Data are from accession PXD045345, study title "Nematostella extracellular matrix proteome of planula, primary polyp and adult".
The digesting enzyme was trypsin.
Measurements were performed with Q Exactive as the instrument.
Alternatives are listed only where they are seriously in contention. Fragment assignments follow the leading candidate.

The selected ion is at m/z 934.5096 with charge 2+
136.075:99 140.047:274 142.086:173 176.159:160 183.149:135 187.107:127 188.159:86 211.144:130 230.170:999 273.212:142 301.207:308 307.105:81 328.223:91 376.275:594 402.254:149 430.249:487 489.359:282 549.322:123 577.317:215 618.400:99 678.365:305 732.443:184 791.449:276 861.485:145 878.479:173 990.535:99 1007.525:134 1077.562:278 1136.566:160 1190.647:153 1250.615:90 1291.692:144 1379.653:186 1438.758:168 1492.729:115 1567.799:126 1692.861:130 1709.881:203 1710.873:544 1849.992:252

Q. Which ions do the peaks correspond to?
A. 376.275 [y1], 489.359 [y2], 618.400 [y3], 732.443 [y4], 861.485 [y5], 990.535 [y6], 1077.562 [y7], 1190.647 [y8], 1291.692 [y9], 1438.758 [y10], 1567.799 [y11], 301.207 [b1], 430.249 [b2], 577.317 [b3], 678.365 [b4], 791.449 [b5], 878.479 [b6], 1007.525 [b7], 1136.566 [b8], 1250.615 [b9], 1379.653 [b10], 1492.729 [b11], 273.212 [a1], 402.254 [a2], 549.322 [a3], 230.170 [cleaved tag]

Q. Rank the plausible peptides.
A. {"[TMT6plex]-AEFTLSEENELK[TMT6plex]": "99%"}

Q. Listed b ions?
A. b1, b2, b3, b4, b5, b6, b7, b8, b9, b10 and b11.